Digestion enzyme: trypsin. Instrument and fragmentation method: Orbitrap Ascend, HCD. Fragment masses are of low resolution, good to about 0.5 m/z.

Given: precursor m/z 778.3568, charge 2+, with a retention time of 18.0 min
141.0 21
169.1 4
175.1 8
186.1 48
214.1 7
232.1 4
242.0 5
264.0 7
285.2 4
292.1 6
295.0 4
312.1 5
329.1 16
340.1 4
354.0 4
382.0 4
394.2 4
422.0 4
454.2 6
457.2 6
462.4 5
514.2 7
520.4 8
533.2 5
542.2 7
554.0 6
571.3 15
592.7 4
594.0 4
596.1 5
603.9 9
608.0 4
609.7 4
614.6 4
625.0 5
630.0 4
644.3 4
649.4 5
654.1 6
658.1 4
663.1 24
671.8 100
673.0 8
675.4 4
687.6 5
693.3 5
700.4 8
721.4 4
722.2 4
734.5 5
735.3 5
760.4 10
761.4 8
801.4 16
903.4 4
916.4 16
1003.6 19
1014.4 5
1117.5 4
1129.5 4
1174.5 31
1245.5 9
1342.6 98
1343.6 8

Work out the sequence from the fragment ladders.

For the precursor at m/z 778.3568 in charge state 2+, the neutral mass is 1554.699 Da.

Beginning at water plus a proton (19.018), read the y ions from the C-terminus:
y1 175.1: +156.1 = R
y2 232.1: +57.0 = G
y3 329.1: +97.0 = P
y4 457.2: +128.1 = K/Q
y5 514.2: +57.0 = G
y6 571.3: +57.1 = G
y7 700.4: +129.1 = E
y8 801.4: +101.0 = T
y9 916.4: +115.0 = D
y10 1003.6: +87.2 = S
y11 1117.5: +113.9 = N
y12 1174.5: +57.0 = G
y13 1245.5: +71.0 = A
y14 1342.6: +97.1 = P
Beyond the last y ion, up to the whole peptide (MH+): 213.1 = tentatively G + R, or N + V, order unknown

The steps fix [gap 213.1]PAGNSDTEGG(K/Q)PGR, where a mass stands for residues that they leave open.

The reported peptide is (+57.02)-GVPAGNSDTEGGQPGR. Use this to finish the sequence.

- (+57.02)-GV: calculated 213.111, observed 213.1
Total: 1554.702 Da calculated, 1554.699 Da from the precursor.

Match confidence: strong
Identified fragments:
* 175.1 = y1
* 186.1 = a2
* 232.1 = y2
* 312.1 = y3-NH3
* 329.1 = y3
* 457.2 = y4
* 514.2 = y5
* 571.3 = y6
* 671.8 = y14²⁺
* 700.4 = y7
* 721.4 = y15²⁺
* 801.4 = y8
* 916.4 = y9
* 1003.6 = y10
* 1014.4 = a11
* 1117.5 = y11
* 1174.5 = y12
* 1245.5 = y13
* 1342.6 = y14
* 1343.6 = y14 iso1